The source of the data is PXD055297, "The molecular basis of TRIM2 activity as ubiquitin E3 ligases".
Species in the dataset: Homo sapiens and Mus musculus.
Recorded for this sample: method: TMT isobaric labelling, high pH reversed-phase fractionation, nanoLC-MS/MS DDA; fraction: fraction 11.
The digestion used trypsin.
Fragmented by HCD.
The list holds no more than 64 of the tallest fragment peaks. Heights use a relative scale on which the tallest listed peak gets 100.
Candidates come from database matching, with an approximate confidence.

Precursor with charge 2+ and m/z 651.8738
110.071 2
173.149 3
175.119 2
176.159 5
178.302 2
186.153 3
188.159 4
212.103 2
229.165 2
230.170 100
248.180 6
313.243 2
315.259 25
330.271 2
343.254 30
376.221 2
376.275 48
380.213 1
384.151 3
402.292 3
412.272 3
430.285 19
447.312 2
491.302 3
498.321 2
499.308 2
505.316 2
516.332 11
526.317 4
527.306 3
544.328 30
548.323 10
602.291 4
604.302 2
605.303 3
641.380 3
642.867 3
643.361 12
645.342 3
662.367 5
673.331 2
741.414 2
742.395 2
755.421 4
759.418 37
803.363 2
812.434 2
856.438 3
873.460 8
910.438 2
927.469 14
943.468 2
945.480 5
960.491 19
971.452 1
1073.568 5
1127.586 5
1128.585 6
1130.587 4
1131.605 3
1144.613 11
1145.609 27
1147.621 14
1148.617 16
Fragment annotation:
m/z 212.103: internal NP
m/z 230.170: intact tag
m/z 315.259: a1
m/z 343.254: b1
m/z 376.275: y1
m/z 380.213: y5^2
m/z 384.151: internal PNGD
m/z 402.292: a2
m/z 412.272: b2-18
m/z 430.285: b2
m/z 491.302: y2
m/z 516.332: a3
m/z 526.317: b3-18
m/z 527.306: b3-17
m/z 544.328: b3
m/z 548.323: y3
m/z 641.380: b4
m/z 642.867: parent-18^2
m/z 643.361: parent-17^2
m/z 645.342: y4-17
m/z 662.367: y4
m/z 741.414: y5-18
m/z 742.395: y5-17
m/z 755.421: b5
m/z 759.418: y5
m/z 856.438: y6-17
m/z 873.460: y6
m/z 910.438: b7-17
m/z 927.469: b7
m/z 943.468: y7-17
m/z 960.491: y7
Rank 1: [TMT6plex]-ISNPNGDK[TMT6plex] [0.99]
Mods: a TMT 6/10/11-plex tag on the N-terminus and a TMT 6/10/11-plex tag on K8
Chemical formula: C50[13C]8H97N13[15N]2O18
Precursor mass error: -1.1 ppm
Explained intensity: 73%
Measured neutral mass: 1301.733 Da
Cleavage: one end was not made by the enzyme